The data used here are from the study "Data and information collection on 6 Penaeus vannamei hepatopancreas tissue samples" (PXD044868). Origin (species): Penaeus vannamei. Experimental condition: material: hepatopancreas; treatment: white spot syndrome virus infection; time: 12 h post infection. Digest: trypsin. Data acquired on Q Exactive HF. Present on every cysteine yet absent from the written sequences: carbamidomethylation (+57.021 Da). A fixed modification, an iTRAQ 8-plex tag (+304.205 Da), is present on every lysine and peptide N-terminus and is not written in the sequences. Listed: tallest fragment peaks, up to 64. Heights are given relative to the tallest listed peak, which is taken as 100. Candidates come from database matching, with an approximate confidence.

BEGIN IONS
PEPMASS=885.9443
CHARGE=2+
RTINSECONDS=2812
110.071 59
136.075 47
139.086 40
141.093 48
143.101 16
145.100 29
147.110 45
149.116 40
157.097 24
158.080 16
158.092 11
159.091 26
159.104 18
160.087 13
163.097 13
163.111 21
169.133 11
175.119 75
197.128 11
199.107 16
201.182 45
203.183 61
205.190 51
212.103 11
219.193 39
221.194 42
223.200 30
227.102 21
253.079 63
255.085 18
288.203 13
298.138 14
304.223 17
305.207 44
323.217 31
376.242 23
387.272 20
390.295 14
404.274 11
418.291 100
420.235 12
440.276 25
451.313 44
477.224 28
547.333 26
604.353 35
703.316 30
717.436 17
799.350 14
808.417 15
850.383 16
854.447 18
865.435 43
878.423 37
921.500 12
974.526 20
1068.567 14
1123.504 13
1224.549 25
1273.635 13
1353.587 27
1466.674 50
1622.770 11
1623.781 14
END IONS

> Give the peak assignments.
y1-NH3 at 158.092; y1 at 175.119; internal-PEA at 298.138; a1 at 390.295; b1 at 418.291; y4 at 477.224; b2 at 547.333; y6 at 703.316; b4 at 808.417; y7 at 850.383; b5 at 921.500; b6 at 1068.567; y9 at 1123.504; y10 at 1224.549; y11 at 1353.587

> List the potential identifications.
LETCLFPEAACR, secure, 99%